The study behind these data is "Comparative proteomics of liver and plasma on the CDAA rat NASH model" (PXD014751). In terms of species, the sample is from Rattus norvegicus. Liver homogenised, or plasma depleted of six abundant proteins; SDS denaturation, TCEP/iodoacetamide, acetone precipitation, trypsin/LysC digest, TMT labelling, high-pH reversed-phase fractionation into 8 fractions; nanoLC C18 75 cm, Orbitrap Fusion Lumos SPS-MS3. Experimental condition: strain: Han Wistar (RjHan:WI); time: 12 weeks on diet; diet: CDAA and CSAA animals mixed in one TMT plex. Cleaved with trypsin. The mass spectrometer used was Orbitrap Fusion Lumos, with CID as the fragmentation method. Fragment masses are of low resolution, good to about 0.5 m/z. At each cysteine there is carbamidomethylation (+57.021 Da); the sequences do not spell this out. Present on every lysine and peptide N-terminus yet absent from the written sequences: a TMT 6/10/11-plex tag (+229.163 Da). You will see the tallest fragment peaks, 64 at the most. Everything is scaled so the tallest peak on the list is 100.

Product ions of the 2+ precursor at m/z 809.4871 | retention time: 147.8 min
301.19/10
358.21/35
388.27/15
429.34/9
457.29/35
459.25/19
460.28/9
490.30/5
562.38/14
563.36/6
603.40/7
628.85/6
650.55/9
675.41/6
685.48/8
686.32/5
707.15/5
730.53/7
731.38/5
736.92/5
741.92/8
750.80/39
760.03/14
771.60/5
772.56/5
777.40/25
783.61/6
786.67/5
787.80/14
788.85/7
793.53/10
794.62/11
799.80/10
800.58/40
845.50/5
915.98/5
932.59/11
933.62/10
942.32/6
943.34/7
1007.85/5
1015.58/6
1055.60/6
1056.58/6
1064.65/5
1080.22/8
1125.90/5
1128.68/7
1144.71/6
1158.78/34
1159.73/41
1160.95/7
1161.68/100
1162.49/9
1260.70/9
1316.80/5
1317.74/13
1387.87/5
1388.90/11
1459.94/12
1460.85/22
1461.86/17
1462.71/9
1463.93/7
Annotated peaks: y3 +SKV at 562.38, y4 +L at 675.41, y6 +GL at 845.50, y7 +S at 932.59, y9 +PE at 1158.78, y11 +SA at 1316.80, b1 +A at 301.19, b2 +S at 388.27, b3 +A at 459.25, b5 +PE at 685.48, b9 at 1055.60, b11²⁺ +SK at 750.80, y2-H2O at 457.29, y5-NH3 at 771.60, p-H2O²⁺ at 799.80, y3+i at 563.36
Peptide candidates:
- ASAPESGLLSKV at M+1: 0.80
- QVPGGFTVINK: 0.15
More than one sequence is compatible with the scan.
Measured neutral mass: 1616.960 Da (M+1 peak)